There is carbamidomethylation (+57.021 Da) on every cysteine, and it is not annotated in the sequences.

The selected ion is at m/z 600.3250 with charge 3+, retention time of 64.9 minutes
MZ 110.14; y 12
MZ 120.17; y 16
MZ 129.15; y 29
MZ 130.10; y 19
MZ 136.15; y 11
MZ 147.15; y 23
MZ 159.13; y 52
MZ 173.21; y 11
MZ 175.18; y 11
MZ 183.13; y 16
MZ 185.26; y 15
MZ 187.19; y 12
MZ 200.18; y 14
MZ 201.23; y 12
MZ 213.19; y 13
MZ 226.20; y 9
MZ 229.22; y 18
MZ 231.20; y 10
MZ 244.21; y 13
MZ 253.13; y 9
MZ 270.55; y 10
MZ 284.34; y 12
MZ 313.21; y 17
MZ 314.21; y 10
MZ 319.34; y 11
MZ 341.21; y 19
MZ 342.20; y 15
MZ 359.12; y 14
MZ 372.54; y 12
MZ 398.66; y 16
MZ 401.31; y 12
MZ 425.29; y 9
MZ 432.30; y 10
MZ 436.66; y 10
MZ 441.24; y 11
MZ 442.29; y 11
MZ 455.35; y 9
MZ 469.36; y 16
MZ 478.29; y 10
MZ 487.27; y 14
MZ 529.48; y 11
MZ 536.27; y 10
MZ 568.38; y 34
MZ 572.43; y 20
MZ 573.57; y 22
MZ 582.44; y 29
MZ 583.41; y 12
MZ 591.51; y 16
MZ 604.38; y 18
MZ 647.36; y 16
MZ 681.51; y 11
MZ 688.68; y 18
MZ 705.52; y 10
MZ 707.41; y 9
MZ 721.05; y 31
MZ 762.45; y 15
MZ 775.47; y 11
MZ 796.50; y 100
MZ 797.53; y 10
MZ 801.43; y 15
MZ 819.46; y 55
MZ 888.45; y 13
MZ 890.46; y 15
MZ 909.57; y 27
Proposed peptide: (+26)-RGQTVLDLAGGTGDLTAK
Match probability: 80%
Identified fragments: 129.15: y1-H2O, 147.15: y1, 183.13: b1, 200.18: y2-H2O, 319.34: y3, 341.21: b6++, 432.30: y4, 455.35: b8++, 469.36: b4, 568.38: b5, 604.38: y6, 681.51: b6, 705.52: y7, 762.45: y8, 796.50: b7, 797.53: b7 isotope, 819.46: y9, 890.46: y10, 909.57: b8

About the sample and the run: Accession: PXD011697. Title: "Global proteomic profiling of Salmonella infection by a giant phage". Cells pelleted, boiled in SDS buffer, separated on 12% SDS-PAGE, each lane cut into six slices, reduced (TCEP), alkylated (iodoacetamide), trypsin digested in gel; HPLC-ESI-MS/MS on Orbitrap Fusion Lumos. Sample conditions: organism: Salmonella enterica serovar Typhimurium; material: cells; medium: M9CA medium with glucose. Proteolysis: trypsin. Instrument | Orbitrap Fusion Lumos. Expect fragment mass errors of up to 0.5 m/z.